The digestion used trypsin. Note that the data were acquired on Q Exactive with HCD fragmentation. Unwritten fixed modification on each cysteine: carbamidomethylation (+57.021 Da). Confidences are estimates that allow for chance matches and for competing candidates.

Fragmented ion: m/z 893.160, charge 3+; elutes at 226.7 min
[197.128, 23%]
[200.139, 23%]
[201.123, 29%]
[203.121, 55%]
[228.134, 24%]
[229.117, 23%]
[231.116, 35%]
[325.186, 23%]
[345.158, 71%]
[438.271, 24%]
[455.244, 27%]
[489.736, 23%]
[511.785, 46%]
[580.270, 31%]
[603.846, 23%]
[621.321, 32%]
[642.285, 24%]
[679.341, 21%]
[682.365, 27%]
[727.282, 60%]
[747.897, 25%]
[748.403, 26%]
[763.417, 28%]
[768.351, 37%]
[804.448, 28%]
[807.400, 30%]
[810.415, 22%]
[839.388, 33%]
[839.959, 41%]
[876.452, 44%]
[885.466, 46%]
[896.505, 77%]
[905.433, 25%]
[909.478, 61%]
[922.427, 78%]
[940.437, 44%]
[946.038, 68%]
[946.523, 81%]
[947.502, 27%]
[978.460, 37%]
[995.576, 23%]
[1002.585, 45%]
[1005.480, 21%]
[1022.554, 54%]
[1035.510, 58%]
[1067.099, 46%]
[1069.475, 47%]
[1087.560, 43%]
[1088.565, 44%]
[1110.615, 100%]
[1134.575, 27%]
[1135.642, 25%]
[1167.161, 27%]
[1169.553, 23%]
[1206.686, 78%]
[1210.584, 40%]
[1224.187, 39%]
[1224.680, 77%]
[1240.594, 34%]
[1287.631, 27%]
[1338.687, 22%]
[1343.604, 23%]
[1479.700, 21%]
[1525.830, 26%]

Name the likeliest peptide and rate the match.
VMNLSELVIALRPEVQPGDELNLK
Estimated probability: 0.99

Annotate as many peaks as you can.
ion	m/z
a(2)	203.121
b(2)	231.116
int. VQP	325.186
b(3)	345.158
y(11)(2+)	621.321
y(13)(2+)	747.897
y(13)(2+) M+1	748.403
y(14)(2+)	804.448
y(15)(2+)	839.959
y(8)	885.466
y(16)(2+)	896.505
y(17)(2+)	946.038
y(18)(2+)	1002.585
b(19)-H2O(2+)	1022.554
y(19)(2+)	1067.099
b(20)-NH3(2+)	1087.560
y(20)(2+)	1110.615
y(21)(2+)	1167.161
y(22)(2+)	1224.187
y(22)(2+) M+1	1224.680
y(12)	1338.687

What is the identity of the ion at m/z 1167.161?
m/z 1167.161: y(21)(2+), the last 21 residues (LSELVIALRPEVQPGDELNLK), charge 2+.

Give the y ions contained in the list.
y8, y11, y12, y13, y14, y15, y16, y17, y18, y19, y20, y21 and y22.

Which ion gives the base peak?
m/z: 1110.615 | Ion: y(20)(2+) | Description: the last 20 residues (SELVIALRPEVQPGDELNLK), charge 2+